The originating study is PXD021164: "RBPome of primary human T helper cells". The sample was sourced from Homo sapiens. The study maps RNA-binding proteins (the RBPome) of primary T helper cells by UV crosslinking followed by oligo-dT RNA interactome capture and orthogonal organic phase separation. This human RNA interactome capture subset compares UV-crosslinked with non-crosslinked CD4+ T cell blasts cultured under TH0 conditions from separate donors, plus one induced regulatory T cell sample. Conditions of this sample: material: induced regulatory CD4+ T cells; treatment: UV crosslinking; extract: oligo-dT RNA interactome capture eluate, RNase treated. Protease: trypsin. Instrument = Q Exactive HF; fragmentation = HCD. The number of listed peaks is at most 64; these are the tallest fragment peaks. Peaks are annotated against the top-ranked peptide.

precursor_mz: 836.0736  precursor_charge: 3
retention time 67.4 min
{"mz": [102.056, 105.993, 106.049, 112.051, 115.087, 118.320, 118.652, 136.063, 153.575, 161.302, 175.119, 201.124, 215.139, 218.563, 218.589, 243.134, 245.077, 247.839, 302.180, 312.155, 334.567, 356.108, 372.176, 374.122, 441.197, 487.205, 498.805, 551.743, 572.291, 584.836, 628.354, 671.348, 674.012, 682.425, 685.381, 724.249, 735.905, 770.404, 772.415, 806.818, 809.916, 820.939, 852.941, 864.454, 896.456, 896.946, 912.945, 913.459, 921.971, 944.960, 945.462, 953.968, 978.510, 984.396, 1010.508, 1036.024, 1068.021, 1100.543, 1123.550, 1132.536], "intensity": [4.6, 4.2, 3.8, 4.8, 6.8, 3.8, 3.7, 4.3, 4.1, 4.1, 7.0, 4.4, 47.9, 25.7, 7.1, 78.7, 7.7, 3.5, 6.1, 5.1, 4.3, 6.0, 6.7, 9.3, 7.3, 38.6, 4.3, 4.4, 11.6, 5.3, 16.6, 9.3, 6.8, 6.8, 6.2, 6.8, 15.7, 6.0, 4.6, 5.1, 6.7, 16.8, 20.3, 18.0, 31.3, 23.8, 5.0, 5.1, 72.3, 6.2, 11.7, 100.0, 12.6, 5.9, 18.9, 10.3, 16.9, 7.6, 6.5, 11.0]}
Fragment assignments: 102.056 -> immonium E; 175.119 -> y1; 201.124 -> int. VT; 215.139 -> a2; 243.134 -> b2; 245.077 -> int. ED; 356.108 -> int. EED-H2O; 372.176 -> b3; 374.122 -> int. EED; 487.205 -> b4; 498.805 -> y9++; 628.354 -> y12++; 682.425 -> y6; 685.381 -> y13++; 735.905 -> y14++; 820.939 -> y16-CH4SO++; 852.941 -> y16++; 864.454 -> y17-CH4SO++; 896.456 -> y17++; 921.971 -> y18-CH4SO++; 944.960 -> y18-H2O++; 945.462 -> y18-NH3++; 953.968 -> y18++; 978.510 -> y19-CH4SO++; 1010.508 -> y19++; 1036.024 -> y20-CH4SO++; 1068.021 -> y20++; 1100.543 -> y21-CH4SO++; 1123.550 -> y21-H2O++; 1132.536 -> y21++
Likeliest peptide: LEEDIN[+0.9840]SSM[+15.9949]TNSTAASRPPVTLR
Assignment confidence: good
Modifications: deamidation on N6 and oxidation on M9
Precursor mass error: -1.1 ppm
Intensity explained: 75%
Backbone bonds with an ion: 12 of 22
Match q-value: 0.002
Protein match: Poly(rC)-binding protein 1 (PCBP1, Q15365)
Species: Homo sapiens
Precursor neutral mass: 2505.199 Da
Order not fixed by the main ion series: L1-E2, S8-M9, S12-A14, A15-R17, P18-L22